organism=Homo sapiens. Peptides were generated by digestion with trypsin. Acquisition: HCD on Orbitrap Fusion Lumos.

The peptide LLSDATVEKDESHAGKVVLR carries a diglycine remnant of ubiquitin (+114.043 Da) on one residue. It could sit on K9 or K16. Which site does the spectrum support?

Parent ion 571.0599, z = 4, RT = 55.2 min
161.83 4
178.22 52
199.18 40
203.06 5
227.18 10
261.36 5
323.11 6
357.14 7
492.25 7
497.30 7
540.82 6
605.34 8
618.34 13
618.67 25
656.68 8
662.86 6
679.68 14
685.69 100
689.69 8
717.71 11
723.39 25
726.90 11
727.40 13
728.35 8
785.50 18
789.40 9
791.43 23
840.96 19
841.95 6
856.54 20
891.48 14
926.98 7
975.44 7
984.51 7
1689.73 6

The modified residue is K16: LLSDATVEKDESHAGK(gg)VVLR. Evidence: y10^2 at 605.34, y6 at 785.50 and y7 at 856.54. Fits K16. Does not fit K9.

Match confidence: 0.99
Explained peaks: 199.18 (a2), 227.18 (b2), 497.30 (y8^2), 540.82 (y9^2), 605.34 (y10^2), 618.34 (y16^3), 618.67 (y16^3+i), 656.68 (y17^3), 662.86 (y11^2), 685.69 (y18^3), 723.39 (y19^3), 726.90 (y12^2), 727.40 (y12^2+i), 785.50 (y6), 791.43 (y13^2), 840.96 (y14^2), 856.54 (y7), 891.48 (y15^2), 984.51 (y17^2)